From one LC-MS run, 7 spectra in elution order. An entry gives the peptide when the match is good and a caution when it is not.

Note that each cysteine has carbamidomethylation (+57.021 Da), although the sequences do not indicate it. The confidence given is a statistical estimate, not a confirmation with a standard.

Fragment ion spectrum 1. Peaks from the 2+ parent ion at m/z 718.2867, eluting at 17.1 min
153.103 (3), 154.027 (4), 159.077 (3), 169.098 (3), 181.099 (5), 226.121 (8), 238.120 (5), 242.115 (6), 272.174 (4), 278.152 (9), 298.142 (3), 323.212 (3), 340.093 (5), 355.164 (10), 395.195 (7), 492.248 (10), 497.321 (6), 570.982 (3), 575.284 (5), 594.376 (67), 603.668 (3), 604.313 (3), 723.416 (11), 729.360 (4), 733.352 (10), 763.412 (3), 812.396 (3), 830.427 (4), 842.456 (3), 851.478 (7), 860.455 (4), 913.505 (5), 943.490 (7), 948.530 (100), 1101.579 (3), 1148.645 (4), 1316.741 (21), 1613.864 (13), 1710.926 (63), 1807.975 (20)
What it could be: no peptide assigned

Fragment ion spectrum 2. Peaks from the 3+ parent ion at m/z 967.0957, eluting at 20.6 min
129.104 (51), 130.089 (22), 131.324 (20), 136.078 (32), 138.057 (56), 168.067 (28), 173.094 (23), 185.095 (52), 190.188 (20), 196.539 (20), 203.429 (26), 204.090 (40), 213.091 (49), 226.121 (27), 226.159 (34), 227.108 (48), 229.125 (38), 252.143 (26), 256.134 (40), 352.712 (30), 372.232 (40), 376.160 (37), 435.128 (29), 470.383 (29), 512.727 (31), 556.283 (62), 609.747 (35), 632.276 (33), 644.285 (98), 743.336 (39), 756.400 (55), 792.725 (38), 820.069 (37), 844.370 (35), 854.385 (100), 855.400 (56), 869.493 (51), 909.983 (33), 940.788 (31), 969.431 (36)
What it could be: no confident match

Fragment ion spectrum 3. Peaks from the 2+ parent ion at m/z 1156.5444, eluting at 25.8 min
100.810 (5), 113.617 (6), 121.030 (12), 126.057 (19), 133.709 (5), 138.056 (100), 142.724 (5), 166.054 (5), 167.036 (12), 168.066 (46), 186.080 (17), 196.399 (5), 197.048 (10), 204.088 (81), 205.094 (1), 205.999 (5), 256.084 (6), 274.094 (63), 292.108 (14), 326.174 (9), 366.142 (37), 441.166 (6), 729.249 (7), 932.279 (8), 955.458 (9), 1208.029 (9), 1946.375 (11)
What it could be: {"ALTNET[Phospho]DHKGIPERPPDADR": "15%", "ALT[Phospho]NETDHKGIPERPPDADR": "10%"}
What each peak is, assuming the first:
100.810 5 unassigned
113.617 6 unassigned
121.030 12 unassigned
126.057 19 unassigned
133.709 5 unassigned
138.056 100 unassigned
142.724 5 unassigned
166.054 5 unassigned
167.036 12 unassigned
168.066 46 unassigned
186.080 17 unassigned
196.399 5 unassigned
197.048 10 unassigned
204.088 81 unassigned
205.094 1 unassigned
205.999 5 unassigned
256.084 6 unassigned
274.094 63 unassigned
292.108 14 unassigned
326.174 9 unassigned
366.142 37 unassigned
441.166 6 unassigned
729.249 7 unassigned
932.279 8 unassigned
955.458 9 y8
1208.029 9 unassigned
1946.375 11 unassigned

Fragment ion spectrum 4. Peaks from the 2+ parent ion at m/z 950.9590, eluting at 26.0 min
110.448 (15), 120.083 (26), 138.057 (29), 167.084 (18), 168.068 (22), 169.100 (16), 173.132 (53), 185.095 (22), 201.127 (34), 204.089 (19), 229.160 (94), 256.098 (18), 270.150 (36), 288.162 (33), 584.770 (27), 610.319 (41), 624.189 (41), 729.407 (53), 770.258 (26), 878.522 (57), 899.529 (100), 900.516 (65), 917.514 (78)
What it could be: not identified

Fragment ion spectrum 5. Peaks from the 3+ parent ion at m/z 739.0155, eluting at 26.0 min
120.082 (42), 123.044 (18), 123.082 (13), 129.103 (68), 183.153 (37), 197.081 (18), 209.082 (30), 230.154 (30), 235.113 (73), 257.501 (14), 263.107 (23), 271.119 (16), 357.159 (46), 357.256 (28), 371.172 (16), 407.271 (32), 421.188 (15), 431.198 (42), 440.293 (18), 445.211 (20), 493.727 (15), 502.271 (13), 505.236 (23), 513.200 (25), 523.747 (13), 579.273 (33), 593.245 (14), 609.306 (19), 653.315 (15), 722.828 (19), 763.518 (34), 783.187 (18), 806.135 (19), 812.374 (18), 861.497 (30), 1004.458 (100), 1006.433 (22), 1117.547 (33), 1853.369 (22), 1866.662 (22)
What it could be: unknown

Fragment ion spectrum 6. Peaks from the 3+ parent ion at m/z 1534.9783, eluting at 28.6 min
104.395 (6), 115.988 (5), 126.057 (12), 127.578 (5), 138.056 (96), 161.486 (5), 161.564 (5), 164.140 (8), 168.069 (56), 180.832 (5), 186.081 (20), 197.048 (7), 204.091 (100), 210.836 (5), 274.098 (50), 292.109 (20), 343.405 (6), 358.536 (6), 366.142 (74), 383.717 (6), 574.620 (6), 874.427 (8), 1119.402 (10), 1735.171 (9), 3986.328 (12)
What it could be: no peptide assigned

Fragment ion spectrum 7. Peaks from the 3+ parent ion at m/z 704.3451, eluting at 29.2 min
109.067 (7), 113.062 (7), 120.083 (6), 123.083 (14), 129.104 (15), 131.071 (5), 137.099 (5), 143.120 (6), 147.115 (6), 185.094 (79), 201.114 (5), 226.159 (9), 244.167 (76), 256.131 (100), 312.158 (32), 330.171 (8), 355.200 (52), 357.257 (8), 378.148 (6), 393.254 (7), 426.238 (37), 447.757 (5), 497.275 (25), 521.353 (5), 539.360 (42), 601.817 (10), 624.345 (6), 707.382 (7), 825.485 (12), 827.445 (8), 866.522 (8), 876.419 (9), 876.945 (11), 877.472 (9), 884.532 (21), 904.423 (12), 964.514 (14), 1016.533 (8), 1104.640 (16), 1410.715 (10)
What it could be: unidentified

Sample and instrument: The biological material was derived from Mus musculus. Recorded for this sample: strain: D10.G4.1 T cell line; material: CD4+ T cells; time: 10 min; medium: RPMI 1640 with 10% fetal bovine serum and IL-2; extract: Fe-NTA phosphopeptide enrichment of tryptic digest. Proteins were proteolysed with trypsin. The peptides were measured on Q Exactive HF.